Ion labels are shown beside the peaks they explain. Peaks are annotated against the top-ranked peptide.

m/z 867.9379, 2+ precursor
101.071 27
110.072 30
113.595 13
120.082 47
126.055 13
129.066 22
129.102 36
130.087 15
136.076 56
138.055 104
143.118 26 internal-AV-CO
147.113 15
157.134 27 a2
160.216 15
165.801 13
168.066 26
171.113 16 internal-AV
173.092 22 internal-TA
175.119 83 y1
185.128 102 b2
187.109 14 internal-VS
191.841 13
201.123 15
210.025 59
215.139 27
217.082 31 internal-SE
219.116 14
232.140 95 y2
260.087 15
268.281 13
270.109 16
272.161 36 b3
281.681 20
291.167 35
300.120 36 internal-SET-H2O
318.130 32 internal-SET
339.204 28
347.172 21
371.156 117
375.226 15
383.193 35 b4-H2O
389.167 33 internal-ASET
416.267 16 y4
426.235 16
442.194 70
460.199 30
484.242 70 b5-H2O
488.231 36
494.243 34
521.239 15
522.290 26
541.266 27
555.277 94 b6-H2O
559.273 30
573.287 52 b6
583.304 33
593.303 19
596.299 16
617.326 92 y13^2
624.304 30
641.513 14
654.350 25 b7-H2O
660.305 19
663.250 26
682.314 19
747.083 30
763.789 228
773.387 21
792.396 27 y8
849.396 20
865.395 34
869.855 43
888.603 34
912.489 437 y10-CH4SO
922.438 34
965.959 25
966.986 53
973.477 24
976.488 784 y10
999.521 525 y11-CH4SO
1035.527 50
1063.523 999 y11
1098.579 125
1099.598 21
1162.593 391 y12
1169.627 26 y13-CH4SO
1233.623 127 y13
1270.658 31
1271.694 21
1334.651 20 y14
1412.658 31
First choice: LASETAVSPSASAM[Oxidation]AIGR, high, 99%
PTMs: oxidation on M14
Molecular formula: C71H123N21O27S
Cleavages seen: 11 of 17
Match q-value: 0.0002
Source protein: Uncharacterized protein (Tb10.389.0720, Q388W4)
Species: Trypanosoma brucei

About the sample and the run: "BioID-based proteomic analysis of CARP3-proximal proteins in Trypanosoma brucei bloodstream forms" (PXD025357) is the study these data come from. Sample species: Trypanosoma brucei. Sample conditions: material: cells; time: bloodstream form. Digestion enzyme: trypsin. Mass spectrometer used: Q Exactive. Multiply charged fragments may be listed at their singly charged m/z, since the data were charge-deconvoluted.